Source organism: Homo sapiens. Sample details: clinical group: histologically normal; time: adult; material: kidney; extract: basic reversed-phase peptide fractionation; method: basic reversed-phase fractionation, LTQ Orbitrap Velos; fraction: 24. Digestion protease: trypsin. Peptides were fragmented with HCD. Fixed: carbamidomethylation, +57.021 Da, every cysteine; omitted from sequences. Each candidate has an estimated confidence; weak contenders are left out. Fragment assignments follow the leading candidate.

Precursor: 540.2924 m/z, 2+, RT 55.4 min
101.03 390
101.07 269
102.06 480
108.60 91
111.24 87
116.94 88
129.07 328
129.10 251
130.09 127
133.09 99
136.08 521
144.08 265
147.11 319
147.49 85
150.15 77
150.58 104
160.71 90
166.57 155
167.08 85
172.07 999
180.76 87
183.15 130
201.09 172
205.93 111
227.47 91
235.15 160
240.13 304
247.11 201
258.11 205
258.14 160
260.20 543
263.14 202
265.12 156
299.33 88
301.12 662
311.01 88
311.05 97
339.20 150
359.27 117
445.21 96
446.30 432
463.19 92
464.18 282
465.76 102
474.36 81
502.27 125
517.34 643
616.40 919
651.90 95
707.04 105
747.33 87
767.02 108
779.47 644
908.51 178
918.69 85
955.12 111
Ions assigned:
147.11	y1 +K
260.20	y2 +L
359.27	y3 +V
446.30	y4 +S
517.34	y5 +A
616.40	y6 +V
779.47	y7 +Y
908.51	y8 +E
101.03	b1 +[Carbamyl]-G
172.07	b2 +A
301.12	b3 +E
464.18	b4 +Y
129.10	y1-H2O
130.09	y1-NH3
144.08	a2
201.09	internal-AE
235.15	internal-YV-CO
240.13	internal-VAS-H2O
258.14	internal-VAS
263.14	internal-YV
102.06	imm(E)
136.08	imm(Y)
Proposed sequence: [Carbamyl]-GAEYVASVLK
Confidence: almost certain, 99%
Also possible: none
Mods: carbamylation on the N-terminus; Formula: C48H78N12O16; Monoisotopic mass: 1078.5659 Da; Mass error: +4.0 ppm; Matched intensity: 68%; Bonds covered: 9 of 9; From protein: Scinderin (SCIN, Q9Y6U3); Position in protein: 565-574; Species: Homo sapiens; Observed mass: 1078.570 Da; Order not fixed by the main ion series: none